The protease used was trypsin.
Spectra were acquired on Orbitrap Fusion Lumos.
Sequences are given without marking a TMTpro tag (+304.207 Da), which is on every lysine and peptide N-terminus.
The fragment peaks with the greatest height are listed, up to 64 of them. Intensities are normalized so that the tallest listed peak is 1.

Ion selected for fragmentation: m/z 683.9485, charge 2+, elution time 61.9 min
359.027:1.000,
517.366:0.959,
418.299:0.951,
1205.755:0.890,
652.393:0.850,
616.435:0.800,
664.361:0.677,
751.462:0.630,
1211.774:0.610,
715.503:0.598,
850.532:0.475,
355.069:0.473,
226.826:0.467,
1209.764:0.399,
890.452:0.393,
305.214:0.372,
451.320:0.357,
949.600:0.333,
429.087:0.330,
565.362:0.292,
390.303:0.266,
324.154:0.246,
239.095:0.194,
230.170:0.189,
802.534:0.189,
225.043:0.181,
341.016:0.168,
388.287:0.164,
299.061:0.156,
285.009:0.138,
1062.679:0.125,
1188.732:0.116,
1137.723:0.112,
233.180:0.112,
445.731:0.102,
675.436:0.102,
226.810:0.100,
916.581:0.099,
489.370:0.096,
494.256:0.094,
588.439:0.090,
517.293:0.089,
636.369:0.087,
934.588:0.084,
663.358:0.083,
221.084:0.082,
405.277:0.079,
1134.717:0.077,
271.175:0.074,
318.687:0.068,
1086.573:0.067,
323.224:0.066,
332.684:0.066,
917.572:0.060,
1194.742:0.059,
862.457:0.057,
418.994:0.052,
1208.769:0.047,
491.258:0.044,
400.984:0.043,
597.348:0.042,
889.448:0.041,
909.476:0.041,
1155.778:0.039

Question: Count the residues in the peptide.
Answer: Peptide length = 7 residues.

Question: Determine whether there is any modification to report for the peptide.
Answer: No reportable modification.

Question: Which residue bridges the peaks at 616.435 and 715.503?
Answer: The observed gap, 99.068, agrees with the residue mass of valine (V), 99.068.

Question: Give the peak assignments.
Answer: 451.32 y1, 565.36 y2, 652.39 y3, 751.46 y4, 850.53 y5, 949.60 y6, 418.30 b1, 517.37 b2, 616.44 b3, 715.50 b4, 802.53 b5, 916.58 b6, 390.30 a1, 489.37 a2, 588.44 a3, 675.44 precursor-NH3²⁺, 305.21 cleaved tag

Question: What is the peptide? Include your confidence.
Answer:
1. LVVVSNK (confident)